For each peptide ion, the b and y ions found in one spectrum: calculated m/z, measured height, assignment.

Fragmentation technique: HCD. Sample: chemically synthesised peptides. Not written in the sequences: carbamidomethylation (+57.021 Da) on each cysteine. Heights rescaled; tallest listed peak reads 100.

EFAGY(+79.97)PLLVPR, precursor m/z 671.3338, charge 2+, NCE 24
  694.461 : 100 y6
  533.278 : 47 y9++
  272.172 : 36 y2
  994.512 : 35 y8
  371.240 : 32 y3
  1065.549 : 24 y9
  497.760 : 21 y8++
  277.118 : 15 b2
  648.207 : 12 b5
  484.324 : 9 y4
  937.491 : 9 y7
  347.734 : 8 y6++
  348.155 : 7 b3
  606.812 : 5 y10++
  971.427 : 5 b8
  1070.496 : 5 b9
  175.119 : 2 y1
  405.177 : 2 b4
  469.249 : 2 y7++
  597.408 : 2 y5

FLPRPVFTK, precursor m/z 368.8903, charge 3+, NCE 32
  422.756 : 100 y7++
  147.113 : 61 y1
  248.160 : 43 y2
  395.229 : 13 y3
  591.350 : 12 y5
  261.160 : 10 b2
  479.298 : 6 y8++
  710.435 : 5 b6
  374.229 : 3 y6++
  494.297 : 2 y4
  747.451 : 2 y6
  844.504 : 2 y7
  296.179 : 1 y5++

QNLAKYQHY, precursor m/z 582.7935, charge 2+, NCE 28
  809.394 : 100 y6
  319.140 : 97 y2
  492.257 : 71 b8++
  610.262 : 70 y4
  922.478 : 70 y7
  738.357 : 68 y5
  243.109 : 62 b2
  356.193 : 46 b3
  518.764 : 24 y8++
  461.743 : 21 y7++
  846.447 : 18 b7
  447.199 : 16 y3
  1036.521 : 16 y8
  427.230 : 12 b4
  718.388 : 12 b6
  182.081 : 11 y1
  405.201 : 11 y6++
  369.682 : 4 y5++

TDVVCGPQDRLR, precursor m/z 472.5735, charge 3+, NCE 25
  600.319 : 100 y10++
  550.785 : 88 y9++
  501.251 : 67 y8++
  657.833 : 32 y11++
  217.082 : 26 b2
  421.236 : 16 y7++
  316.150 : 15 b3
  444.304 : 3 y3
  392.725 : 2 y6++
  415.219 : 2 b4
  175.119 : 1 y1

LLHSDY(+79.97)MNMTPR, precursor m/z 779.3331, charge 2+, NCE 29
  666.249 : 100 y10++
  1194.432 : 47 y9
  364.234 : 28 b3
  1107.400 : 14 y8
  272.172 : 12 y2
  722.791 : 12 y11++
  992.373 : 9 y7
  373.219 : 7 y3
  749.343 : 6 y6
  1331.491 : 6 y10
  504.260 : 4 y4
  618.303 : 4 y5
  175.119 : 3 y1
  451.266 : 3 b4
  566.293 : 2 b5
  809.323 : 2 b6
  940.363 : 2 b7
  1054.406 : 2 b8
  1185.447 : 2 b9

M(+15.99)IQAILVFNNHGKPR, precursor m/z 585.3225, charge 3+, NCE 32
  591.331 : 100 y10++
  683.391 : 76 y12++
  969.501 : 66 y8
  747.420 : 63 y13++
  534.789 : 58 y9++
  485.254 : 56 y8++
  647.873 : 55 y11++
  272.172 : 51 y2
  389.185 : 42 b3
  261.127 : 41 b2
  457.288 : 41 y4
  1068.570 : 35 y9
  822.433 : 31 y7
  1181.654 : 24 y10
  460.222 : 22 b4
  594.347 : 21 y5
  708.390 : 16 y6
  411.720 : 10 y7++
  175.119 : 9 y1
  297.677 : 8 y5++
  400.267 : 8 y3
  573.307 : 7 b5
  803.962 : 7 y14++
  1294.738 : 7 y11
  354.699 : 5 y6++
  686.391 : 3 b6
  785.459 : 2 b7
  1365.775 : 2 y12

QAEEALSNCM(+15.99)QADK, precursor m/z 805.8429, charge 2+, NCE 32
  969.376 : 100 y8
  1082.460 : 42 y9
  200.103 : 36 b2
  329.146 : 30 b3
  1153.498 : 28 y10
  882.344 : 25 y7
  262.140 : 24 y2
  608.271 : 24 y5
  147.113 : 19 y1
  333.177 : 18 y3
  529.225 : 13 b5
  768.302 : 13 y6
  461.235 : 12 y4
  1282.540 : 12 y11
  1411.583 : 12 y12
  458.188 : 11 b4
  485.192 : 3 y8++
  541.734 : 3 y9++